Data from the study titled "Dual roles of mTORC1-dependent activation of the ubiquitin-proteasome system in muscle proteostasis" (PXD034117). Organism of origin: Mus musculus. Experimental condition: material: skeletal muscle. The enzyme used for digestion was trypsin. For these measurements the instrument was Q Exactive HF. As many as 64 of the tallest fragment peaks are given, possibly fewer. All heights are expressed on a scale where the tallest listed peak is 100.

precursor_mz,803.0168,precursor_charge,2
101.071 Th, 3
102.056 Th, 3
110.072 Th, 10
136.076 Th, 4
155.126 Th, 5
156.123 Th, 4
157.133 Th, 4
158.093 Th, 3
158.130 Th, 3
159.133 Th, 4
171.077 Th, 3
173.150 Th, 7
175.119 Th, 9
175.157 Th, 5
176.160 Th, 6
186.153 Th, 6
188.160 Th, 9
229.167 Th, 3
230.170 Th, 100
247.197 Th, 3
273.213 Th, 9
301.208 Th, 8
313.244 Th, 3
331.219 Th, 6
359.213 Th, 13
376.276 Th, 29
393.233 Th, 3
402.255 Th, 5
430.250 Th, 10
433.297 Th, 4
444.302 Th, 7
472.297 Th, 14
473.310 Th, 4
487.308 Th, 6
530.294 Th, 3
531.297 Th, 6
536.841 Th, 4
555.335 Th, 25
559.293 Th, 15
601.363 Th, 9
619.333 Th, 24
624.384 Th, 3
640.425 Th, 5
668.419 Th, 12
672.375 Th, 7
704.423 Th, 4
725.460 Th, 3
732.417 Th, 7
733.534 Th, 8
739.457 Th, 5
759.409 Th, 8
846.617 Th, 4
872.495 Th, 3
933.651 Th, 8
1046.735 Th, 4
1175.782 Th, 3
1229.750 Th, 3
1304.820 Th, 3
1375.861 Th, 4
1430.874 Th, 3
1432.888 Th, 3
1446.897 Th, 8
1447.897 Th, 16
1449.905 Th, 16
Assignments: imm(E) at 102.056, tag ion at 230.170, a1 at 273.213, b1 at 301.208, y1 at 376.276, a2 at 402.255, b2 at 430.250, a3 at 531.297, b3 at 559.293, b4 at 672.375, y2 at 733.534, b5 at 759.409, y3 at 846.617, b6 at 872.495, y4 at 933.651, y5 at 1046.735, y6 at 1175.782, b7 at 1229.750, y7 at 1304.820
Peptide candidates:
1. [TMT6plex]-AEELSLK[TMT6plex]K[TMT6plex] (confidence 0.99)
Theoretical neutral mass: 1604.0117 Da
Precursor error: +4.5 ppm
Cleavages seen: 7 of 7
Protein match: Myomesin-1 (Myom1, Q62234)
Protein's organism: Mus musculus
Neutral mass: 1604.019 Da
Stretches of unproven order: none